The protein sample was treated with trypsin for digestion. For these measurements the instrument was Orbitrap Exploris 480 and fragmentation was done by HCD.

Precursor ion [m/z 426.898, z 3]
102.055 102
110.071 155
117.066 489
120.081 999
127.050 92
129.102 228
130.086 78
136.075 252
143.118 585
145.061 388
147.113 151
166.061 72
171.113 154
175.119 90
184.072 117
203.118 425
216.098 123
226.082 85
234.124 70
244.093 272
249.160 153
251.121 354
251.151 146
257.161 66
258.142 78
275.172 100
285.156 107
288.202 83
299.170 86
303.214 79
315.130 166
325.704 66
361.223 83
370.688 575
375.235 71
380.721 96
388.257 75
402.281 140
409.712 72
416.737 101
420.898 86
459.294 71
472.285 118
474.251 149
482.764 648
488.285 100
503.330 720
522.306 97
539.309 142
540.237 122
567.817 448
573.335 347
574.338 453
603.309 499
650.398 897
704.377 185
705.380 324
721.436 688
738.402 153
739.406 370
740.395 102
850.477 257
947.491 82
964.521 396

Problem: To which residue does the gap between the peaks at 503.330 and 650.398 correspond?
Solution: Subtraction gives 147.068, which matches the residue mass of phenylalanine (F) (147.068).

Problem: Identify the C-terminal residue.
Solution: Lysine, symbol K.

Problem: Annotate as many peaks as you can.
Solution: y1 at 147.113, y2 at 303.214, y3 at 402.281, y4 at 503.330, y5 at 650.398, y5(2+) at 325.704, y6 at 721.436, y6(2+) at 361.223, y7 at 850.477, y8 at 964.521, y8(2+) at 482.764, y9(2+) at 539.309, y10(2+) at 567.817, b2 at 145.061, y1-18 at 129.102, y1-17 at 130.086, y7-18(2+) at 416.737, y8-17 at 947.491, y8-17(2+) at 474.251, b2-18 at 127.050, b3-18 at 184.072, b6-18 at 540.237, a2 at 117.066, precursor-18(3+) at 420.898, int. GI-28 at 143.118, int. GI at 171.113, int. NE-28 at 216.098, int. NE-18 at 226.082, int. NE at 244.093, int. GIN at 285.156, int. NEA at 315.130, immonium E at 102.055, immonium F at 120.081

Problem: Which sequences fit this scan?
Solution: GSGINEAFTVRK - 99%
Apparently also in the isolation window: FMNALQK/2 at m/z 426.23, with y2 at 275.172, y3 at 388.257, y4 at 459.294, y5 at 573.335, y6 at 704.377